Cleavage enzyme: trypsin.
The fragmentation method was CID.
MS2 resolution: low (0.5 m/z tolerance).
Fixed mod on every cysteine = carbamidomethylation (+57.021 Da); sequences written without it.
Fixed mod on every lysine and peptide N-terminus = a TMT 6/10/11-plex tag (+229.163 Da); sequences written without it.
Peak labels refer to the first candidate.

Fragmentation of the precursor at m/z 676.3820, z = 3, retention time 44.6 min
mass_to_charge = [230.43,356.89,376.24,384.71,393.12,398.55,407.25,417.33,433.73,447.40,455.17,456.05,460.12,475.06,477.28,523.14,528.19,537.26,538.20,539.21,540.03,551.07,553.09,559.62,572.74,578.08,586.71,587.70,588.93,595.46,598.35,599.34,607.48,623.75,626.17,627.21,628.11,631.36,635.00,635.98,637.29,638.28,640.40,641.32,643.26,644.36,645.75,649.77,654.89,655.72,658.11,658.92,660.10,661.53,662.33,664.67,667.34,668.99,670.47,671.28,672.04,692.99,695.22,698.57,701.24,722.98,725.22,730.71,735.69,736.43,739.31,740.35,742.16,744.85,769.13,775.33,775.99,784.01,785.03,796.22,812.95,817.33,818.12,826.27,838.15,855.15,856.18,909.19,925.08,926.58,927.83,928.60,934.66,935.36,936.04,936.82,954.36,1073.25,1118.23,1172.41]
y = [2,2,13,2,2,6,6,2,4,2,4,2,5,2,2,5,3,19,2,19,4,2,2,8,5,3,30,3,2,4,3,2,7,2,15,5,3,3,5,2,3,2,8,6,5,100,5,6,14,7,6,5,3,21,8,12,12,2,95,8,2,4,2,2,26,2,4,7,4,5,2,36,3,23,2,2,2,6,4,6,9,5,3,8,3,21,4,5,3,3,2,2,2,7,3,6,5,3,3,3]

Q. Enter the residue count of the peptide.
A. The peptide is 13 residues long.

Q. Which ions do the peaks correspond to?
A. {"376.24": "y1", "539.21": "y2", "626.17": "y3", "740.35": "y4", "855.15": "y5", "954.36": "y6", "559.62": "y7²⁺", "598.35": "b3", "537.26": "b7²⁺", "586.71": "b8²⁺", "644.36": "b9²⁺", "701.24": "b10²⁺", "744.85": "b11²⁺", "670.47": "parent-H2O³⁺", "540.03": "y2 isotope", "627.21": "y3 isotope", "856.18": "y5 isotope"}

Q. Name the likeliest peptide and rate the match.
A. RLVNTPYVDNSYK
Confidence: confident, 99%
Also possible: none close

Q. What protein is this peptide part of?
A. Serine beta-lactamase-like protein LACTB, mitochondrial (Lactb, Q9EP89), residues 386 to 398.

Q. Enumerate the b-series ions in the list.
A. b3, b7, b8, b9, b10 and b11.

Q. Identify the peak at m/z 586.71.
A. The peak at m/z 586.71 is the ion b8²⁺, which here means the first 8 residues (RLVNTPYV), charge 2+.